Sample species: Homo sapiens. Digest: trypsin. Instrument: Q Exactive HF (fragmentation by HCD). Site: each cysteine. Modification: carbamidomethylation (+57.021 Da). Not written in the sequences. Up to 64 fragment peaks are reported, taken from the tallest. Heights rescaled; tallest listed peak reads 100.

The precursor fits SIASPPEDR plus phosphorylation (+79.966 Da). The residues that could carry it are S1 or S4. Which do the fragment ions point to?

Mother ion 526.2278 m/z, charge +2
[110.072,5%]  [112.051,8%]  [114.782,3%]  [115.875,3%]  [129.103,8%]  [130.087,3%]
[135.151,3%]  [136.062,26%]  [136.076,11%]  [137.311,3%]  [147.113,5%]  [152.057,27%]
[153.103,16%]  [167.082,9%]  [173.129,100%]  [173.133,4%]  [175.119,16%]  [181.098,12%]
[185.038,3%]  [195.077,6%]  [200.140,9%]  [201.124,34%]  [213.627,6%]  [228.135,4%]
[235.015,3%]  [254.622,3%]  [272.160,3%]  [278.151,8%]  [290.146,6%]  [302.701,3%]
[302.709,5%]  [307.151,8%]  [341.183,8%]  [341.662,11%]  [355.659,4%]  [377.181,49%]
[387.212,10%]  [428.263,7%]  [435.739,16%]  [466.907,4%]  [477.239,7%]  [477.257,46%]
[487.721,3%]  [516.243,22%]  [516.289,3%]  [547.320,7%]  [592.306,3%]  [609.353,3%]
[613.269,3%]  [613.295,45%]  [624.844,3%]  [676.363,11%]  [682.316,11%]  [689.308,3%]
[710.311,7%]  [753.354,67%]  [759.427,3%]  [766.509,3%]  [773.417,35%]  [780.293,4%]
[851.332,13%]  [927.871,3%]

Fits S4, not S1: b2 at 201.124, y6 at 780.293 and y7 at 851.332. The site of modification is S4; the peptide is SIAS[Phospho]PPEDR.

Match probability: 0.99
Assignments: y1 (175.119) | y2 (290.146) | y4 (516.243) | y5 (613.295) | y5^2+ (307.151) | y6 (780.293) | y7 (851.332) | b2 (201.124) | b3 (272.160) | y6-H3PO4 (682.316) | y6-H3PO4^2+ (341.662) | y7-H3PO4 (753.354) | y7-H3PO4^2+ (377.181) | b4-H3PO4 (341.183) | a2 (173.129) | precursor-H3PO4^2+ (477.239)